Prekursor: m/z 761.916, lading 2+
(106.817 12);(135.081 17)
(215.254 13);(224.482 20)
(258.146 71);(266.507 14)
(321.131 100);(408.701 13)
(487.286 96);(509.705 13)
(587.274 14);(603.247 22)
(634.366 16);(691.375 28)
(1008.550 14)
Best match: TGVASVGFIGFPSVGK
Certainty: 90%
Intensity explained: 45%
Bonds covered: 4 of 15
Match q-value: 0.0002
Observed mass: 1521.817 Da
Peak identities: 258.146 (b3), 487.286 (y5), 691.375 (y7), 1008.550 (y10)

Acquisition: Derived from Verticillium dahliae JR2. The sample: strain: JR2; material: mycelium; medium: potato dextrose medium; time: 5 days growth; extract: GFP-Trap pull-down eluate. Digestion was done with trypsin. The peptides were measured on Q Exactive HF. Processing: isotope clusters collapsed and converted to charge 1; other peaks left as measured.